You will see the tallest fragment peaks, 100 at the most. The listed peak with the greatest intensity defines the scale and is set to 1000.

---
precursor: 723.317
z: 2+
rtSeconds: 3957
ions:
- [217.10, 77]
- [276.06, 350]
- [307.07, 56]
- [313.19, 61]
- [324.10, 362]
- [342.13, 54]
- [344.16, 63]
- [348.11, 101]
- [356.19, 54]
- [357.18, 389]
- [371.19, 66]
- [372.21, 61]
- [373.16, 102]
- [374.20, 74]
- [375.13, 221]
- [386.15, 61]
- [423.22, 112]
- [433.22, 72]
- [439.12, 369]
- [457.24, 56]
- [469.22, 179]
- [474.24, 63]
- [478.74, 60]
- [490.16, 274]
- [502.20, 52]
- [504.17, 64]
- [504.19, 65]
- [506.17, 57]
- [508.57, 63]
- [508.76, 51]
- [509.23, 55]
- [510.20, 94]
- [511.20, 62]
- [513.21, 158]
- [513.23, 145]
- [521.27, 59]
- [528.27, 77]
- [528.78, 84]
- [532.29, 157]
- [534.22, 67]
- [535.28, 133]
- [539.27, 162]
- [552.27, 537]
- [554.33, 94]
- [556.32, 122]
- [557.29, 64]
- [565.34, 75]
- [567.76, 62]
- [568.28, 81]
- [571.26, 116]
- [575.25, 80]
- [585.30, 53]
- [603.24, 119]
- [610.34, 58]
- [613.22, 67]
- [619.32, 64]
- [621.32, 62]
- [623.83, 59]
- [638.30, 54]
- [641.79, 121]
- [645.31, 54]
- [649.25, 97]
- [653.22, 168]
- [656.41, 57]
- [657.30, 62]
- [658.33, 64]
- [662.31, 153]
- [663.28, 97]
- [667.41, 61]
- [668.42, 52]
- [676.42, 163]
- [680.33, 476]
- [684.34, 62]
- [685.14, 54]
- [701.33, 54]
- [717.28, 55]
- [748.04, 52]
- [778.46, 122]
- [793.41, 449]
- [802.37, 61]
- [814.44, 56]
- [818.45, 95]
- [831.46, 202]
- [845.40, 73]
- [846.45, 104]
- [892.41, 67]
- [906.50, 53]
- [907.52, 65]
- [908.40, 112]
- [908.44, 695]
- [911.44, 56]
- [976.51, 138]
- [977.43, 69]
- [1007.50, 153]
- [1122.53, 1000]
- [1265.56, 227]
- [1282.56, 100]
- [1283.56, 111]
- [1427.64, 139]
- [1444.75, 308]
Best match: YC[Carbamidomethyl]DVDLQEFEK
Estimated probability: 0.99
Alternative assignments: nothing close
Modifications: carbamidomethylation on C2
Formula: C63H92N14O23S
Share of listed intensity explained: 43%
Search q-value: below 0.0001
Residues the ladder does not order: F9-K11
Assigned peaks: 324.10 = b2 | 371.19 = int LQE | 375.13 = int C[Carbamidomethyl]DV | 423.22 = y3 | 439.12 = b3 | 490.16 = int C[Carbamidomethyl]DVD | 552.27 = y4 | 641.79 = y10^2 | 653.22 = b5 | 662.31 = y5-H2O | 680.33 = y5 | 793.41 = y6 | 908.44 = y7 | 1007.50 = y8 | 1122.53 = y9 | 1265.56 = y10-NH3 | 1282.56 = y10 | 1283.56 = y10 isotope
Probable co-eluting peptide: IQDLQNLSPM[Oxidation]LR, 2+, precursor 722.38. Ions: 357.18 = b3 | 532.29 = y4 | 619.32 = y5 | 846.45 = y7

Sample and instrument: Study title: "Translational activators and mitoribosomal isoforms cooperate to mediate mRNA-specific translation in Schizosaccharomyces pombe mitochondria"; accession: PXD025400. Sample organism: Schizosaccharomyces pombe 927. Experimental condition: material: mitochondria; extract: anti-cMyc immunoprecipitate. Proteolysis: trypsin. Which instrument? timsTOF Pro.